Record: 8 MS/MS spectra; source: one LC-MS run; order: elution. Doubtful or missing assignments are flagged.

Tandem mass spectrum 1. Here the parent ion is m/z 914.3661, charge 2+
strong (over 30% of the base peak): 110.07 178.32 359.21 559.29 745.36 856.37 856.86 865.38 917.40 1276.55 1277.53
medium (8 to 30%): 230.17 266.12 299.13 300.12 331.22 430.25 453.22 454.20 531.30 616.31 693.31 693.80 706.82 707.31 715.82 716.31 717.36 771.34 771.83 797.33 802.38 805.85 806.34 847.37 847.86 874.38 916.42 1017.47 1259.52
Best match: [TMT6plex]-EAEGEGNTGSDHQS[Phospho]T 98%
Calculated mass: 1826.7159 Da
Intensity explained: 56%
Observed mass: 1826.718 Da
What each peak is:
* 865.38 = p-H3PO4^2
* 110.07 = imm H
* 1276.55 = b11
* 745.36 = b5
* 559.29 = b3
* 359.21 = b1
* 707.31 = b12^2
* 771.34 = b13^2
* 430.25 = b2
* 916.42 = b7
* 230.17 = whole tag
* 805.85 = b14-H3PO4^2
* 717.36 = a5
* 1017.47 = b8
* 1259.52 = b11-NH3
* 531.30 = a3
* 331.22 = a1
* 454.20 = y4-H3PO4
* 802.38 = b6
* 266.12 = int HQ
* 616.31 = b4

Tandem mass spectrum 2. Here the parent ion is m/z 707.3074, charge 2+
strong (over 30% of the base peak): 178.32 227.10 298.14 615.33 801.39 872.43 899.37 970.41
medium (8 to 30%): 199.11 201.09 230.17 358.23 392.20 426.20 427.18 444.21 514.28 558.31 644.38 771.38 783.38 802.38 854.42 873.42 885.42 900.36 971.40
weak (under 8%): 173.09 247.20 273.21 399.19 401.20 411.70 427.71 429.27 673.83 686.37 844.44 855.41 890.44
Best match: [TMT6plex]-QSS[Phospho]TADAPEAQ 50% or [TMT6plex]-QS[Phospho]STADAPEAQ 40% or [TMT6plex]-QSST[Phospho]ADAPEAQ 5%
Observed mass: 1412.600 Da
What each peak is, taking the likeliest candidate:
* 227.10 = int PE
* 970.41 = b7
* 872.43 = b7-H3PO4
* 298.14 = int APE
* 899.37 = b6
* 801.39 = b6-H3PO4
* 615.33 = b4-H3PO4
* 199.11 = int PE-CO
* 427.18 = y4-NH3
* 230.17 = whole tag
* 201.09 = y2-NH3
* 444.21 = y4
* 358.23 = b1
* 514.28 = b3-H3PO4
* 426.20 = y4-H2O
* 686.37 = b5-H3PO4
* 173.09 = int TA

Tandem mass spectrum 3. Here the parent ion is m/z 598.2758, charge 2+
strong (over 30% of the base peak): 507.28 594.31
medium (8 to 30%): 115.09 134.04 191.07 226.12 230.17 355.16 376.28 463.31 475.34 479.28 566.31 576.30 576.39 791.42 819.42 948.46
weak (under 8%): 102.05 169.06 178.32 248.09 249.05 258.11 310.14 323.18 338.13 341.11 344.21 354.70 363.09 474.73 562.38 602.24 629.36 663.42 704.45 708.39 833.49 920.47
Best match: [TMT6plex]-GGYSPQEGGD 99%
Calculated mass: 1194.5356 Da
Intensity explained: 70%
Observed mass: 1194.537 Da
What each peak is:
* 594.31 = b4
* 507.28 = b3
* 819.42 = b6
* 576.30 = b4-H2O
* 226.12 = int PQ
* 566.31 = a4
* 791.42 = a6
* 134.04 = y1
* 191.07 = y2
* 479.28 = a3
* 948.46 = b7
* 230.17 = whole tag
* 355.16 = int PQE
* 920.47 = a7
* 248.09 = y3
* 344.21 = b2
* 602.24 = y6
* 102.05 = imm E
* 258.11 = int QE

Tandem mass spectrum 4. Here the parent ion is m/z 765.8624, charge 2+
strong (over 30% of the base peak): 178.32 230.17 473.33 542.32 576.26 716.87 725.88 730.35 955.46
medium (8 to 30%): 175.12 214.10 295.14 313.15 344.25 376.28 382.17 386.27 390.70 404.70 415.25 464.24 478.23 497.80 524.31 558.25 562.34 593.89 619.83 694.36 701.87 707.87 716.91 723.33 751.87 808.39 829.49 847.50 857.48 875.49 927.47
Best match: [TMT6plex]-RSS[Phospho]PAFPGGTSSA 70% or [TMT6plex]-RS[Phospho]SPAFPGGTSSA 5%
Observed mass: 1529.710 Da
What each peak is, taking the likeliest candidate:
* 542.32 = b3-H3PO4
* 576.26 = y7
* 230.17 = whole tag
* 716.87 = p-H3PO4^2
* 955.46 = b6
* 478.23 = b6^2
* 927.47 = a6
* 857.48 = b6-H3PO4
* 808.39 = b5
* 558.25 = y7-H2O
* 313.15 = int PGGT
* 386.27 = b1
* 723.33 = y8

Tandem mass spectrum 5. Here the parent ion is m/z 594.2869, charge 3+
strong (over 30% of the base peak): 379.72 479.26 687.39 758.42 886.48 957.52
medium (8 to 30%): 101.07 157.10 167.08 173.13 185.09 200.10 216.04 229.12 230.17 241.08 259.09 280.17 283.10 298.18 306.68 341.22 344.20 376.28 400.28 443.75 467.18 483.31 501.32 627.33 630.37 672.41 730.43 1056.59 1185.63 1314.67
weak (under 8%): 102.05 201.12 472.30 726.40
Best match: [TMT6plex]-AVTEGAQAVEEPSIC[Trioxidation] 75%
Observed mass: 1779.839 Da
What each peak is:
* 687.39 = b5
* 758.42 = b6
* 957.52 = b8
* 886.48 = b7
* 630.37 = b4
* 283.10 = y2
* 467.18 = y4
* 1056.59 = b9
* 400.28 = b2
* 501.32 = b3
* 185.09 = int PS
* 298.18 = int PSI
* 280.17 = int PSI-H2O
* 259.09 = int EE
* 167.08 = int PS-H2O
* 157.10 = int PS-CO
* 1185.63 = b10
* 229.12 = int VE
* 730.43 = a6
* 200.10 = int AQ
* 483.31 = b3-H2O
* 241.08 = int EE-H2O
* 230.17 = whole tag
* 1314.67 = b11
* 101.07 = imm Q
* 173.13 = int VT-CO
* 201.12 = int VT
* 102.05 = imm E

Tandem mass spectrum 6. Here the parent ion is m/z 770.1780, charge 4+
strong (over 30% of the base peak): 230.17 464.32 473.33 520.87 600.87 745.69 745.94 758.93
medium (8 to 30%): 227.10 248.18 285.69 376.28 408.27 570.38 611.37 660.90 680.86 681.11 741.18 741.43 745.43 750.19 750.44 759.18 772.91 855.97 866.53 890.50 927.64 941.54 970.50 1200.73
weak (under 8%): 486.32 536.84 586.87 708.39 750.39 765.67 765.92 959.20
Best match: [TMT6plex]-LK[TMT6plex]N[Deamidated]GLSQPS[Phospho]EEEADIPK[TMT6plex]PK[TMT6plex] 85%
Calculated mass: 3076.6869 Da
Intensity explained: 62%
Observed mass: 3076.683 Da
What each peak is:
* 745.94 = p-H3PO4^4 iso1
* 745.69 = p-H3PO4^4
* 464.32 = y4^2
* 520.87 = y5^2
* 230.17 = whole tag
* 473.33 = y2
* 600.87 = b7^2
* 408.27 = b3^2
* 970.50 = b14-H3PO4^2
* 927.64 = y4
* 376.28 = y1
* 890.50 = y12-H3PO4^2
* 1200.73 = b7
* 536.84 = b6^2
* 765.92 = p-NH3^4

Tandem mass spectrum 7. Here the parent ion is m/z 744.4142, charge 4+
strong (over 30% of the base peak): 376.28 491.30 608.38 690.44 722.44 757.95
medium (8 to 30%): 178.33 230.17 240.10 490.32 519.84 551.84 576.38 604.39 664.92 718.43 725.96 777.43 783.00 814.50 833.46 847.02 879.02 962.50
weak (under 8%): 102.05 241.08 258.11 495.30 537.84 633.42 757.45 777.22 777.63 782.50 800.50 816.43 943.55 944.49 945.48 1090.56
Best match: [TMT6plex]-K[TMT6plex]TPM[Oxidation]GIILDALEQQEDNIN[Deamidated]K[TMT6plex] 95%
Calculated mass: 2973.6301 Da
Intensity explained: 75%
Observed mass: 2973.628 Da
What each peak is:
* 757.95 = b10^2
* 722.44 = b9^2
* 491.30 = y2
* 608.38 = b7^2
* 376.28 = y1
* 814.50 = b11^2
* 833.46 = y5
* 551.84 = b6^2
* 879.02 = b12^2
* 604.39 = y3
* 230.17 = whole tag
* 718.43 = y4
* 664.92 = b8^2
* 240.10 = int EQ-H2O
* 962.50 = y6
* 258.11 = int EQ
* 495.30 = b5^2
* 1090.56 = y7
* 945.48 = y6-NH3
* 944.49 = y6-H2O
* 816.43 = y5-NH3
* 102.05 = imm E

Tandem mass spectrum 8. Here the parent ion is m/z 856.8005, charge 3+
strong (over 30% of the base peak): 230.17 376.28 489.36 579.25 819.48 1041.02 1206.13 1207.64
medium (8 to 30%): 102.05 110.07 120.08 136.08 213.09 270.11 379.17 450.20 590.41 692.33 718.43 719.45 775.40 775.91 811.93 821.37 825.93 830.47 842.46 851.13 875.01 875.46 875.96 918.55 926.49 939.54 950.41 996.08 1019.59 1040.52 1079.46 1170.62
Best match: [TMT6plex]-C[Methylthio]AELEEELK[TMT6plex]TVTNN[Deamidated]LK[TMT6plex] 95% or [TMT6plex]-C[Methylthio]AELEEELK[TMT6plex]TVTN[Deamidated]NLK[TMT6plex] 5%
Calculated mass: 2567.3795 Da
Intensity explained: 69%
Observed mass: 2567.380 Da
What each peak is, taking the likeliest candidate:
* 230.17 = whole tag
* 489.36 = y2
* 376.28 = y1
* 1041.02 = b14^2 iso1
* 819.48 = y5
* 579.25 = b3
* 1040.52 = b14^2
* 1019.59 = y7
* 775.91 = b9^2 iso1
* 775.40 = b9^2
* 1079.46 = b7
* 851.13 = p-NH3^3
* 825.93 = b10^2
* 379.17 = b1
* 875.96 = b11^2 iso1
* 821.37 = b5
* 692.33 = b4
* 918.55 = y6
* 950.41 = b6
* 718.43 = y4
* 450.20 = b2
* 102.05 = imm E
* 875.46 = b11^2

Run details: This sample is of Mus musculus origin. The sample: strain: C57BL/6J; material: quadriceps muscle; extract: TiO2 phosphopeptide enrichment (acetyl-lysine flow-through); sex: male; mixed groups: young, aged, aged + Corylin, pooled reference. The protein sample was treated with trypsin for digestion. MS instrument: Orbitrap Fusion Lumos.